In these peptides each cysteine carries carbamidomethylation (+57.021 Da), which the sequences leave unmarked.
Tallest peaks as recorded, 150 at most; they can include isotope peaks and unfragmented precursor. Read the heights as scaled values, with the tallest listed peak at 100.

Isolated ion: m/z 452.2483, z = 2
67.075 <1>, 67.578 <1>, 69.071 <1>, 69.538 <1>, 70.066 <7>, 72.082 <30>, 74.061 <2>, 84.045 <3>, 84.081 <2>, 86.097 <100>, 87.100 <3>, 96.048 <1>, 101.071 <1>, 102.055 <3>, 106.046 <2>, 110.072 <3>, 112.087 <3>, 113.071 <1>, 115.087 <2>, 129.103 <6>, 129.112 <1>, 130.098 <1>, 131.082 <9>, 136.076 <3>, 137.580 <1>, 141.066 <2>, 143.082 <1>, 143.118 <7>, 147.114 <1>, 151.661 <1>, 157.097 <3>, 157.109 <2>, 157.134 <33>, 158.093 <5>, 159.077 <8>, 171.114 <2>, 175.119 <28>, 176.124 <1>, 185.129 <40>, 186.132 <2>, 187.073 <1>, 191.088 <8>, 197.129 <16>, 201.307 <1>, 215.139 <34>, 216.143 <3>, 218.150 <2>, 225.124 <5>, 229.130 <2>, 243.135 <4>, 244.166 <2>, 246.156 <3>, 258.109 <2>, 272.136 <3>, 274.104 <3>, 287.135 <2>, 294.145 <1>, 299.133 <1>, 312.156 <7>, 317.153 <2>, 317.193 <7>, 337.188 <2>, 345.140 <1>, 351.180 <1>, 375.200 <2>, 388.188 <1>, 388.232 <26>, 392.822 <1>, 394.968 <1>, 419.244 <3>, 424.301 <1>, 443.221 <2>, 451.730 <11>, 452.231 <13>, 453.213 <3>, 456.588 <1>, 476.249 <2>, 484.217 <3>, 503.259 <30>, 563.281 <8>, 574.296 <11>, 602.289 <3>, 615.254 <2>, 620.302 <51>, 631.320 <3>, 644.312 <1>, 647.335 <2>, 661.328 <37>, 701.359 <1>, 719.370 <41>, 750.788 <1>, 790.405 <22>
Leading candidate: IAVGSTAER (confidence 99%)
Chemical formula: C37H66N12O14
Theoretical neutral mass: 902.4821 Da
Mass error: -0.1 ppm
Share of listed intensity explained: 57%
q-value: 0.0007
Source protein: Phosphoenolpyruvate-protein phosphotransferase (ptsI, A0ABY3ZB37)
Protein positions: 92-100
Peak identities: 175.119 -> y1; 375.200 -> y3; 476.249 -> y4; 563.281 -> y5; 620.302 -> y6; 719.370 -> y7; 790.405 -> y8; 185.129 -> b2; 157.109 -> y1-H2O; 158.093 -> y1-NH3; 287.135 -> y2-NH3; 602.289 -> y6-H2O; 701.359 -> y7-H2O; 351.180 -> y7-H2O++; 157.134 -> a2; 129.103 -> internal VG-CO; 143.118 -> internal AV-CO; 157.097 -> internal VG; 171.114 -> internal AV; 72.082 -> imm. V; 74.061 -> imm. T; 84.045 -> imm. E-H2O; 86.097 -> imm. L/I; 102.055 -> imm. E; 112.087 -> imm. R-NH3; 129.112 -> imm. R; 87.100 -> imm. L/I M+1; 176.124 -> y1 M+1; 186.132 -> b2 M+1

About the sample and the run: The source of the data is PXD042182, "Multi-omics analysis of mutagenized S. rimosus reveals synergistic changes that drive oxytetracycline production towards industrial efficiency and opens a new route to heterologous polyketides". Species sampled: Streptomyces rimosus subsp. rimosus. Protease used: trypsin. The data come from Q Exactive HF. Charge deconvolution was applied to those fragments whose charge was readable.